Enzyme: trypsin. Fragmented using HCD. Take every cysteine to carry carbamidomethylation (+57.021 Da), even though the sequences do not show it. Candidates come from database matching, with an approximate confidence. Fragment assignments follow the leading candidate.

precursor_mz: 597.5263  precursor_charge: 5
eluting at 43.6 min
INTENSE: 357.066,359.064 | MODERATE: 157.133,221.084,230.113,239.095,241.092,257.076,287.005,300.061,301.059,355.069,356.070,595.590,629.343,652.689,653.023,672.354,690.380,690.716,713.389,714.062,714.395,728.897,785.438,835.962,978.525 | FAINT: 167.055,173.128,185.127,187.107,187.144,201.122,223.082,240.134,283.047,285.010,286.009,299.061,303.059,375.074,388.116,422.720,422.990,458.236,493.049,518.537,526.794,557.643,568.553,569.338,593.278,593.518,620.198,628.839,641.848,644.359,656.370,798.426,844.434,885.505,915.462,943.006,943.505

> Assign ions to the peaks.
y9++ 526.794; y11++ +GF 628.839; y12++ +S 672.354; y13++ +L 728.897; y14++ +L 785.438; y15++ +T 835.962; y15+++ 557.643; y16++ +V 885.505; y17++ +D 943.006; y18++ +A 978.525; y18+++ 652.689; y19+++ +I 690.380; y20+++ +A 714.062; b6 569.338; b7 +S 656.370; b8 +G 713.389; b9 +M 844.434; b9++ 422.720; b10 +A 915.462; b10++ 458.236; y18+++ 13C 653.023; y19+++ 13C 690.716; y20+++ 13C 714.395; y17++ 13C 943.505

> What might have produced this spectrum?
NGKVGLSGMAIADVTLLSGFHALRADLEK - confident

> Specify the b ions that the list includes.
b6, b7, b8, b9 and b10.